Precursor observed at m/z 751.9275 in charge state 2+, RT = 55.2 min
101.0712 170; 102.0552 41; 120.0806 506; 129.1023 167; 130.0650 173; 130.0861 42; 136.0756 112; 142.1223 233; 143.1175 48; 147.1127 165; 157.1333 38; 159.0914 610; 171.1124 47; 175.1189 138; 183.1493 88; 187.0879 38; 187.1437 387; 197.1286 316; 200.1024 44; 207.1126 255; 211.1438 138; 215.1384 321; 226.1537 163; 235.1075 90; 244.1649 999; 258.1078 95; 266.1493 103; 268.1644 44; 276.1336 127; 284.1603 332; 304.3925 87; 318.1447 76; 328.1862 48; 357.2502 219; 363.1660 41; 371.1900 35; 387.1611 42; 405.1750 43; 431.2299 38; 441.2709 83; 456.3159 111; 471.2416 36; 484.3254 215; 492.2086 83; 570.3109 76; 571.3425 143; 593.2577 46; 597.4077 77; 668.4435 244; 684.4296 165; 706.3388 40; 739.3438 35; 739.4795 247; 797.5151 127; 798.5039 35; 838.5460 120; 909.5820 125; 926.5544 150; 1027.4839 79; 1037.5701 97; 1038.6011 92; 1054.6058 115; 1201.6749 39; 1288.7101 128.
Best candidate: ITSFQEILDVLPK
Certainty: 99%
Other contenders: nothing close
Theoretical neutral mass: 1501.8392 Da; Precursor error: +0.8 ppm; Matched intensity: 65%; Backbone bonds with an ion: 11 of 12; Residues the ladder does not order: I1-T2
Ions assigned: 101.0712 -> Q immonium, 102.0552 -> E immonium, 120.0806 -> F immonium, 129.1023 -> y1-H2O+, 130.0861 -> y1-NH3+, 147.1127 -> y1+, 183.1493 -> int LP-CO, 187.1437 -> a2+, 197.1286 -> b2-H2O+, 207.1126 -> int SF-CO, 211.1438 -> int LP, 215.1384 -> b2+, 226.1537 -> y2-H2O+, 235.1075 -> int SF, 244.1649 -> y2+, 258.1078 -> int QE, 276.1336 -> int FQ, 284.1603 -> b3-H2O+, 328.1862 -> int LDV, 357.2502 -> y3+, 363.1660 -> int SFQ, 371.1900 -> int QEI, 405.1750 -> int FQE, 431.2299 -> b4-H2O+, 441.2709 -> int ILDV, 456.3159 -> y4+, 471.2416 -> int EILD, 492.2086 -> int SFQE, 571.3425 -> y5+, 684.4296 -> y6+, 706.3388 -> b6+, 797.5151 -> y7+, 926.5544 -> y8+, 1054.6058 -> y9+, 1201.6749 -> y10+, 1288.7101 -> y11+

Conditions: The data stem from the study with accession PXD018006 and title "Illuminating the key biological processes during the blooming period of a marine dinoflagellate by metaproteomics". The sample derives from Prorocentrum donghaiense. The sample: material: cells (field phytoplankton); setting: coastal sea, dinoflagellate bloom area; extract: tryptic peptides, high-pH reversed-phase fraction. The digestion used trypsin. Spectra were acquired by HCD fragmentation; the instrument was Q Exactive HF.